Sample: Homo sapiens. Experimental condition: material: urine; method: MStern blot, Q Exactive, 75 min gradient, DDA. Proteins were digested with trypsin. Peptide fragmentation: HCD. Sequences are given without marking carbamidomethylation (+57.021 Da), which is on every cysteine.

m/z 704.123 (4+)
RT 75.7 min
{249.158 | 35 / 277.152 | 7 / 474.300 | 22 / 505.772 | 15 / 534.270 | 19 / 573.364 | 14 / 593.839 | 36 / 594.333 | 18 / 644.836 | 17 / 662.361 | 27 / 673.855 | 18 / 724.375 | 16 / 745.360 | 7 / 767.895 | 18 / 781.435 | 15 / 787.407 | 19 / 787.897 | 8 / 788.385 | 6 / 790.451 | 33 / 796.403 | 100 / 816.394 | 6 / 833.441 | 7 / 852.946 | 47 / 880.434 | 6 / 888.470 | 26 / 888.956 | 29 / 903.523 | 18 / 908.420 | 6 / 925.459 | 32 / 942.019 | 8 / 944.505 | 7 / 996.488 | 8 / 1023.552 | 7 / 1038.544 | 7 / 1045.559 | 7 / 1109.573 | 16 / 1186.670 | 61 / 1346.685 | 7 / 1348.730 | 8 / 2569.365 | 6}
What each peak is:
- y13++, 796.403
- y9, 1186.670
- y14++, 852.946
- y9++, 593.839
- a2, 249.158
- y6, 790.451
- b7, 925.459
- y5, 662.361
- y15++, 888.470
- y13-H2O++, 787.407
- y4, 534.270
- y7, 903.523
- y12++, 767.895
- y10++, 673.855
- b9, 1109.573
- y11++, 724.375
- y13-NH3++, 787.897
- y10, 1346.685
- b8, 1038.544
- b2, 277.152
- b7-NH3, 908.420
- b22+++, 880.434
Proposed sequence: IYGKWYNLAIGSTCPWLKKIMDR
Certainty: 99%
Alternatives: none in contention
PTMs: only the fixed ones
Chemical formula: C131H201N33O32S2
Measured neutral mass: 2812.463 Da